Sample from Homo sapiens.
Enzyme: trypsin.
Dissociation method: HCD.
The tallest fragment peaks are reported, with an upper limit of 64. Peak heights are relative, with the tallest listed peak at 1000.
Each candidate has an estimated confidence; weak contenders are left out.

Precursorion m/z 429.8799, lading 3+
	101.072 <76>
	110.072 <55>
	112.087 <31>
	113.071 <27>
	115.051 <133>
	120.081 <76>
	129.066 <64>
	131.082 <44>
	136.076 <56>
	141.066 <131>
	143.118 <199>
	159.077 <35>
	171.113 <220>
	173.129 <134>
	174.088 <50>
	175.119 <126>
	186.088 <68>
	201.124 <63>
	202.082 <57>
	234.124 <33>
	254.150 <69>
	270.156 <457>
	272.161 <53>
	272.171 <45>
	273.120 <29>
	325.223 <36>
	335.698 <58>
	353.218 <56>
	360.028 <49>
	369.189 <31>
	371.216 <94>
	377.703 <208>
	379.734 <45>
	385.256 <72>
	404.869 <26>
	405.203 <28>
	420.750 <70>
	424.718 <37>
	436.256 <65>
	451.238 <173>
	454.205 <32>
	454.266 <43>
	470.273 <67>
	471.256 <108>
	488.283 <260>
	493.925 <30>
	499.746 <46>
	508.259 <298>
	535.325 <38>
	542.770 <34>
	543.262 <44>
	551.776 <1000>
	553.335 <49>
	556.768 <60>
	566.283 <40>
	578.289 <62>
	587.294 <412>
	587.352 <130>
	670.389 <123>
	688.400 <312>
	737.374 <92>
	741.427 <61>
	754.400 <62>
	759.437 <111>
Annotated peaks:
- y1, 175.119
- y5, 754.400
- y5(2+), 377.703
- y6(2+), 451.238
- y7(2+), 508.259
- y8(2+), 551.776
- y9(2+), 587.294
- b2, 115.051
- b3, 186.088
- b4, 273.120
- y5-NH3, 737.374
- y5-NH3(2+), 369.189
- y7-NH3(2+), 499.746
- y8-H2O(2+), 542.770
- y8-NH3(2+), 543.262
- y9-H2O(2+), 578.289
- internal GA-CO, 101.072
- internal GA, 129.066
- internal AS-CO, 131.082
- internal AS-H2O, 141.066
- internal AS, 159.077
- internal SN-CO, 174.088
- internal SN, 202.082
- immonium R-NH3, 112.087
- immonium F, 120.081
- immonium Y, 136.076
First choice: GGASNFPYYRR - confident
Modifications: none
Calculated monoisotopic mass: 1286.6156 Da
Backbone bonds with an ion: 6 of 10
Protein match: Zinc finger and BTB domain-containing protein 5 (ZBTB5, O15062)
Protein positions: 527-537
Neutral mass: 1286.618 Da